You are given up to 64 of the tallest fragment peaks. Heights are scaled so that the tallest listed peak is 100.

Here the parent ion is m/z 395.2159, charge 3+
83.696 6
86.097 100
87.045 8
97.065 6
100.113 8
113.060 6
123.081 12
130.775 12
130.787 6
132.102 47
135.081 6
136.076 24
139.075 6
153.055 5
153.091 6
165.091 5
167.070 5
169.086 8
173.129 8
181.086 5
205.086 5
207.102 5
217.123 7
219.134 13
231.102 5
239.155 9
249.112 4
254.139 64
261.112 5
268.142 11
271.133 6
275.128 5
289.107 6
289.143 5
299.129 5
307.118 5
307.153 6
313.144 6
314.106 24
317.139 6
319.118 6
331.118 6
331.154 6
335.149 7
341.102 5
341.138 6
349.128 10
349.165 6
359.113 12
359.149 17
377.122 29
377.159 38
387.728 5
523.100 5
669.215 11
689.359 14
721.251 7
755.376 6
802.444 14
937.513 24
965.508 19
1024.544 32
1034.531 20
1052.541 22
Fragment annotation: 132.102 (y1 +L), 219.134 (y2 +S), 268.142 (b2 +[Gln->pyro-Glu]-QR), 689.359 (b5 +HQR), 802.444 (b6 +L), 965.508 (b7 +Y), 1052.541 (b8 +S), 1034.531 (b8-H2O), 937.513 (a7), 1024.544 (a8), 86.097 (imm. L/I), 136.076 (imm. Y)
Candidate peptides:
* [Gln->pyro-Glu]-QRHQRLYSL	0.98
Modified residues: cyclisation to pyroglutamate on the N-terminus | Calculated mass: 1182.6258 Da | Backbone bonds with an ion: 5 of 8 | Protein match: Huntingtin (HTT, P42858) | Organism: Homo sapiens | Observed mass: 1182.626 Da

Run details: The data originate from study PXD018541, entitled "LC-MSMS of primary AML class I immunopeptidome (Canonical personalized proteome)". Taxonomy: Homo sapiens. Sample conditions: material: leukemic blasts; clinical group: acute myeloid leukemia; extract: MHC class I peptides. The peptides under study were measured in the absence of a protease digestion step. These spectra were measured on Q Exactive HF.